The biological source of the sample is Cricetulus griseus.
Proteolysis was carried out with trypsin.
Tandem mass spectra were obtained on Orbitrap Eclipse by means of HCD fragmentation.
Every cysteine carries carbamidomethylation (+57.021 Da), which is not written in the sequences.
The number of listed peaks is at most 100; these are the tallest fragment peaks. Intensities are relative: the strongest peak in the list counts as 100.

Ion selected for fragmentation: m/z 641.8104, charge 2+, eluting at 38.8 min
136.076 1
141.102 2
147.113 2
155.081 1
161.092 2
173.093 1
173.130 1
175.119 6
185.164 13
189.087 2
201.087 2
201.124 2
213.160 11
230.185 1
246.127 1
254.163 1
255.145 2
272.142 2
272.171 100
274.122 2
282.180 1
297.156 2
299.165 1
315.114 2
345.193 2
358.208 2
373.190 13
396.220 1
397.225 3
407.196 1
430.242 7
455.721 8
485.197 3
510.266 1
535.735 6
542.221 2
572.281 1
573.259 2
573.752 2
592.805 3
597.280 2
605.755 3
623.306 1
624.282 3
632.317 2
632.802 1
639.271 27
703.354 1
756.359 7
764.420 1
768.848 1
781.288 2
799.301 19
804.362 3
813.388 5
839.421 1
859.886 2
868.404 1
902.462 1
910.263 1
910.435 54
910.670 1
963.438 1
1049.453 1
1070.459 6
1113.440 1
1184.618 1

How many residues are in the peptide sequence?
It contains 12 residues.

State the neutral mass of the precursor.
1281.606 Da, obtained as 2 × (m/z − 1.00728).

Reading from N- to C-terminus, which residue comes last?
Residue: arginine (R).

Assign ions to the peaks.
- PG internal, 155.081
- y1, 175.119
- a2, 185.164
- b2, 213.160
- LC-28 internal, 246.127
- y2-18, 254.163
- y2-17, 255.145
- y2, 272.171
- LC internal, 274.122
- CPG internal, 315.114
- a3, 345.193
- b3, 373.190
- y8^2, 407.196
- y9^2, 455.721
- PSQGD internal, 485.197
- y10^2, 535.735
- y5, 572.281
- parent-18^2, 632.802
- y7, 756.359
- y8, 813.388
- y9, 910.435
- y10, 1070.459

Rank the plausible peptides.
VLCPGPSQGDPR (prob. 99%)

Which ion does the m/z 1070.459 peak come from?
Peak m/z 1070.459 -> y10: the last 10 residues (CPGPSQGDPR), charge 1+.

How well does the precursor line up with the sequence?
m/z calculated: 641.8141. Resulting error: -5.7 ppm.

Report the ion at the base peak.
Ion: y2. m/z: 272.171. Corresponds to the last 2 residues (PR), charge 1+.

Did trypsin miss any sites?
No missed sites.